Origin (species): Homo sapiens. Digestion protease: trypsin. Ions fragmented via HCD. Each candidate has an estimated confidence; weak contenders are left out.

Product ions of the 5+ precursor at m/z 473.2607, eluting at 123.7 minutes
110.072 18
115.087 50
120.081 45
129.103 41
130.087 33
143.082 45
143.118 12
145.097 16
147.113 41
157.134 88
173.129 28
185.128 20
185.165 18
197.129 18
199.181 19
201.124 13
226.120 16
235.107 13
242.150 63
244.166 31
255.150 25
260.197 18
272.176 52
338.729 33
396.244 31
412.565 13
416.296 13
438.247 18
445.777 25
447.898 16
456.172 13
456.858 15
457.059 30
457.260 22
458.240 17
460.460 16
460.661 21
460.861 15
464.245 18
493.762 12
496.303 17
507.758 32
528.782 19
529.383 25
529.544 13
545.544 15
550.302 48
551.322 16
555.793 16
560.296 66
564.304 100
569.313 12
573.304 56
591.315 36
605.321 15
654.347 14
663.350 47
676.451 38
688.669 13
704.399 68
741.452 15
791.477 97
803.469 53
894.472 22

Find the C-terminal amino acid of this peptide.
Lysine, written K.

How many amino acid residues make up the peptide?
The peptide is 20 residues long.

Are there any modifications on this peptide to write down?
Yes, list oxidation on M12.

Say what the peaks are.
120.08  F immonium
129.10  y1-H2O
130.09  y1-NH3
147.11  y1
157.13  a2
185.13  b2
260.20  y2
338.73  y5 2+
396.24  y6 2+
412.57  y10 3+
416.30  y3
438.25  b4-NH3
445.78  y7 2+
460.46  p-CH4SO 5+
460.66  p-CH4SO 5+ 13C
460.86  p-CH4SO 5+ 13C2
464.25  b8 2+
496.30  y8 2+
507.76  b9 2+
529.38  y4
555.79  b10-NH3 2+
564.30  b10 2+
569.31  b5
676.45  y5
791.48  y6

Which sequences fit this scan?
ALNRNSDRSIPM[Oxidation]TVDFIRLK (99%)